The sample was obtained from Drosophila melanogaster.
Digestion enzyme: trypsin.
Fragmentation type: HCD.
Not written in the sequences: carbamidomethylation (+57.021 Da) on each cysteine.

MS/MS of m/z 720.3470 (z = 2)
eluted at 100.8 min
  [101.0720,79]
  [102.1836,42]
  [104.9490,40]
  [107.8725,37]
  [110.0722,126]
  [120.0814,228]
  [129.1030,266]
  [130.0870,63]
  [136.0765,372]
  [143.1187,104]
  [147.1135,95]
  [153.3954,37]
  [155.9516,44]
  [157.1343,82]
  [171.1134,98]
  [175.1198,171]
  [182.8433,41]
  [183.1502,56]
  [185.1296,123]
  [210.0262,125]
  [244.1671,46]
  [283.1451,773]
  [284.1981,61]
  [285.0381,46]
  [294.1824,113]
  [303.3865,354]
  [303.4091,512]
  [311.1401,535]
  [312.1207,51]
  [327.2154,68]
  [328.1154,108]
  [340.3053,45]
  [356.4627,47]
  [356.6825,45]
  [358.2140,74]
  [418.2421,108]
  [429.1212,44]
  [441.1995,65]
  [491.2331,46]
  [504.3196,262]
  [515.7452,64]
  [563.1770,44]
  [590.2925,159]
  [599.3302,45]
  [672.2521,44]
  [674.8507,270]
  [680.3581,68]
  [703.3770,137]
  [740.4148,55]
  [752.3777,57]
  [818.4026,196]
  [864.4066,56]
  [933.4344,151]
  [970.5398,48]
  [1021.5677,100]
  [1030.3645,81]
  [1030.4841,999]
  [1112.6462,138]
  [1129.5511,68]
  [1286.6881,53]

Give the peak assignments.
y1+ +R	175.1198
y4+ +ATA	418.2421
y6+ +GD	590.2925
y7+ +I	703.3770
y8+ +D	818.4026
y9+ +D	933.4344
y10+ +P	1030.4841
y10++	515.7452
y11+ +V	1129.5511
b2+ +FY	311.1401
a2+	283.1451
internal-IG-CO	143.1187
internal-IG	171.1134
internal-PDD	328.1154
internal-PDDI	441.1995
immonium F	120.0814
immonium Y	136.0765

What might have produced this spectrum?
1. FYVPDDIGDATAR [confident]

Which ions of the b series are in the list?
b2.

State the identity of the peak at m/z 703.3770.
m/z 703.3770: y7+, the last 7 residues (IGDATAR), charge 1+.

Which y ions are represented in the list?
y1, y4, y6, y7, y8, y9, y10 and y11.

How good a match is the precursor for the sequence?
m/z (calc) = 720.3437; error = +4.6 ppm.